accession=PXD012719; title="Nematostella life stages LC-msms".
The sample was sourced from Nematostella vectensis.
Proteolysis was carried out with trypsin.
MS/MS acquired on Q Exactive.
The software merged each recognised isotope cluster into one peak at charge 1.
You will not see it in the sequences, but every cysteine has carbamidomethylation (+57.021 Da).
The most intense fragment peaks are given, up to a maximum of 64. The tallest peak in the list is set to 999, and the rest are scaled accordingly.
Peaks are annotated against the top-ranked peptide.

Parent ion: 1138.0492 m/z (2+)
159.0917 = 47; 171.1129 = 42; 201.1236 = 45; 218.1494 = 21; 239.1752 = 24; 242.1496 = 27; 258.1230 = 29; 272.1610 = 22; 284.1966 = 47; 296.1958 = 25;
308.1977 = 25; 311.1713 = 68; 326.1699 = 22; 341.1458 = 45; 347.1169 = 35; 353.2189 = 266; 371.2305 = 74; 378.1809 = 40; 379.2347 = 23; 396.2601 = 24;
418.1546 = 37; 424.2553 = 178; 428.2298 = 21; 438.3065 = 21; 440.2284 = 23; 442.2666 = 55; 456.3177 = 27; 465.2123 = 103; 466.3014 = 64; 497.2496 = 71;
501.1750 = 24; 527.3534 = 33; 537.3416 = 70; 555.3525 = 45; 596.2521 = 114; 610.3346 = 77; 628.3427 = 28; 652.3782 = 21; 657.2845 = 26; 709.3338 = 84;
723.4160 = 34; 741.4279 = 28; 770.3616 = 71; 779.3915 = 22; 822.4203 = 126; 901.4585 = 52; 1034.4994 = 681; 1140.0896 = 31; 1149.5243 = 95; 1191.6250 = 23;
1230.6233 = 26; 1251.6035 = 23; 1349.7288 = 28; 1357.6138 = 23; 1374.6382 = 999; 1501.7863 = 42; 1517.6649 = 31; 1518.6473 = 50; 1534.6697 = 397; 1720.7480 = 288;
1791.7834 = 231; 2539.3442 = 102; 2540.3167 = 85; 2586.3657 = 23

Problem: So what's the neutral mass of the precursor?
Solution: By the relation M = (m/z − 1.00728) × 2, M is 2274.084 Da.

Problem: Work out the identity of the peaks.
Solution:
159.0917 W immonium
171.1129 b2
201.1236 y2-NH3
218.1494 y2
258.1230 internal AW
272.1610 internal SIA
284.1966 b3
326.1699 internal PDL
341.1458 internal PQD
347.1169 internal WC
353.2189 b4-H2O
371.2305 b4
378.1809 y3
418.1546 internal AWC
465.2123 y4
466.3014 b5-H2O
501.1750 internal CPQD
527.3534 a6
537.3416 b6-H2O
555.3525 b6
596.2521 y5
709.3338 y6
723.4160 b7-H2O
741.4279 b7
822.4203 y7
901.4585 b8
1034.4994 y9
1149.5243 y10
1357.6138 y12-NH3
1374.6382 y12
1534.6697 y13
1720.7480 y14
1791.7834 y15

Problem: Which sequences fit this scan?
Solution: GILSIAWCPQDPDLLMSCAK
Conf.: 99%

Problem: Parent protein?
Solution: Protein transport protein Sec31A (NEMVEDRAFT_v1g100359, A7S107), residues 263 to 282.

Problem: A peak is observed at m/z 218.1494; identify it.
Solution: m/z 218.1494 is identified as y2, representing the last 2 residues (AK), charge 1+.

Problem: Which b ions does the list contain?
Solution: b2, b3, b4, b6, b7 and b8.

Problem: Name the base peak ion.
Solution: Identity of m/z 1374.6382: y12 - the last 12 residues (PQDPDLLMSCAK), charge 1+.